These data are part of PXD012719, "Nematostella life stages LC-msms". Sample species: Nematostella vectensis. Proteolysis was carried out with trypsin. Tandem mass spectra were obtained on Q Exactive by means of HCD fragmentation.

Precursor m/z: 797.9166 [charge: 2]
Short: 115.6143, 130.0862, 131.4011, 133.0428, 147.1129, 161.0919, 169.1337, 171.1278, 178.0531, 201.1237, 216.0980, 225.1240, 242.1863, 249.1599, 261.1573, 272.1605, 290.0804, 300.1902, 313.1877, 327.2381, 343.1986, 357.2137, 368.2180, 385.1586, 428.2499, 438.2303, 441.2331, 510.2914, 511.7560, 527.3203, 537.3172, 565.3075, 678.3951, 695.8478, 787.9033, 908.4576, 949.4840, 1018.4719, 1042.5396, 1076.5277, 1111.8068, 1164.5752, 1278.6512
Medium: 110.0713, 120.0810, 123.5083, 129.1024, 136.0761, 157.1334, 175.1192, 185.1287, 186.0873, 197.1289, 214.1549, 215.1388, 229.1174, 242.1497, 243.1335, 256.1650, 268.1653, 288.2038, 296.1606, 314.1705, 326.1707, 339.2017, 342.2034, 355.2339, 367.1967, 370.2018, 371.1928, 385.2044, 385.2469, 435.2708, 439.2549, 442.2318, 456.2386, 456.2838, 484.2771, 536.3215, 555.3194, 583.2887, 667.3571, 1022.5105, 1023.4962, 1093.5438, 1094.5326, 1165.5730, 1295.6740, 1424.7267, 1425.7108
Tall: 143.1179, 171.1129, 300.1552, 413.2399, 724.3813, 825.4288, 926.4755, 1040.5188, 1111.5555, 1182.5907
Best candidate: AVELAANTTGMTFIR
Certainty: 99%
Mods: none
Chemical formula: C69H115N19O22S
Calculated mass: 1593.8185 Da
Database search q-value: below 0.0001
Protein match: transketolase (NEMVEDRAFT_v1g162417, A7RT86)
Position in protein: 461-475
Observed mass: 1593.819 Da
Residues whose order the peaks leave open: A1-V2
Fragment annotation:
- 175.1192: y1 +R
- 288.2038: y2 +I
- 435.2708: y3 +F
- 536.3215: y4 +T
- 667.3571: y5 +M
- 724.3813: y6 +G
- 825.4288: y7 +T
- 926.4755: y8 +T
- 1040.5188: y9 +N
- 1111.5555: y10 +A
- 1182.5907: y11 +A
- 1295.6740: y12 +L
- 1424.7267: y13 +E
- 171.1129: b2 +AV
- 300.1552: b3 +E
- 413.2399: b4 +L
- 484.2771: b5 +A
- 555.3194: b6 +A
- 908.4576: y8-H2O
- 1022.5105: y9-H2O
- 1023.4962: y9-NH3
- 511.7560: y9-H2O 2+
- 1093.5438: y10-H2O
- 1094.5326: y10-NH3
- 1164.5752: y11-H2O
- 1165.5730: y11-NH3
- 583.2887: y11-NH3 2+
- 1278.6512: y12-NH3
- 143.1179: a2
- 272.1605: a3
- 385.2469: a4
- 456.2838: a5
- 527.3203: a6
- 157.1334: int(LA-CO)
- 185.1287: int(LA)
- 186.0873: int(AN)
- 201.1237: int(VE-CO)
- 215.1388: int(EL-CO)
- 216.0980: int(NT)
- 225.1240: int(EL-H2O)
- 229.1174: int(VE)
- 243.1335: int(EL)
- 256.1650: int(LAA)
- 261.1573: int(FI)
- 296.1606: int(ELA-H2O)
- 314.1705: int(ELA)
- 342.2034: int(VEL)
- 120.0810: immonium F